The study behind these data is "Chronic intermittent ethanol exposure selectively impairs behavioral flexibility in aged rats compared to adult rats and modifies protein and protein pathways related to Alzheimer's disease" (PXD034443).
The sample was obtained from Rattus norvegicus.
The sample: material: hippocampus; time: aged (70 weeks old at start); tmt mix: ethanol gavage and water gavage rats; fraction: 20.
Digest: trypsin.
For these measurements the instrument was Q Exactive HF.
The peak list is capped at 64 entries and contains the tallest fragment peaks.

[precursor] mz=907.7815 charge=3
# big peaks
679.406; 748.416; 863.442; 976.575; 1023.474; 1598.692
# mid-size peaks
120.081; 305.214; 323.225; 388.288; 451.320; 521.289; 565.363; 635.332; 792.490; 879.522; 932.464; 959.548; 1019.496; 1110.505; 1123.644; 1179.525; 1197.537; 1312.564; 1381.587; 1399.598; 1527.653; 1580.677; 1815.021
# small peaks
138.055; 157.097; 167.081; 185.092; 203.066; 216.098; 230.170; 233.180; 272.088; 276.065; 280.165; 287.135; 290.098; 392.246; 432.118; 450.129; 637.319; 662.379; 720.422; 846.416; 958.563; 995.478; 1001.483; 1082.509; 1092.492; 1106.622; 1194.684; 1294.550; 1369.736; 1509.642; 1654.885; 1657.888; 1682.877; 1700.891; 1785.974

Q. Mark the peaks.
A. 451.320 is y1 | 565.363 is y2 | 679.406 is y3 | 792.490 is y4 | 879.522 is y5 | 976.575 is y6 | 1123.644 is y7 | 1194.684 is y8 | 392.246 is b1 | 521.289 is b2 | 635.332 is b3 | 748.416 is b4 | 863.442 is b5 | 1023.474 is b6 | 1110.505 is b7 | 1197.537 is b8 | 1312.564 is b9 | 1399.598 is b10 | 1527.653 is b11 | 1598.692 is b12 | 662.379 is y3-NH3 | 958.563 is y6-H2O | 959.548 is y6-NH3 | 1106.622 is y7-NH3 | 846.416 is b5-NH3 | 1092.492 is b7-H2O | 1179.525 is b8-H2O | 1294.550 is b9-H2O | 1381.587 is b10-H2O | 1509.642 is b11-H2O | 1580.677 is b12-H2O | 720.422 is a4 | 995.478 is a6 | 1082.509 is a7 | 157.097 is PS-CO internal | 167.081 is PS-H2O internal | 185.092 is PS internal | 203.066 is SD internal | 216.098 is SQ internal | 272.088 is SSD-H2O internal | 276.065 is DC(+57.02) internal | 287.135 is SQA internal | 290.098 is SSD internal | 450.129 is DC(+57.02)SS internal | 120.081 is Imm-F | 305.214 is whole tag

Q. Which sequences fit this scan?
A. (+304.21)-SENLDC(+57.02)SSDSQAFPSLNNK(+304.21) 99%

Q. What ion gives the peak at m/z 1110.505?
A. It is b7 at m/z 1110.505: the first 7 residues (SENLDCS), charge 1+.

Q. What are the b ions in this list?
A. b1, b2, b3, b4, b5, b6, b7, b8, b9, b10, b11 and b12.

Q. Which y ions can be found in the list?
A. y1, y2, y3, y4, y5, y6, y7 and y8.

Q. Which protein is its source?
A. Uncharacterized protein RGD1307907_predicted (Tmem87b, A6HQ39), residues 135 to 153.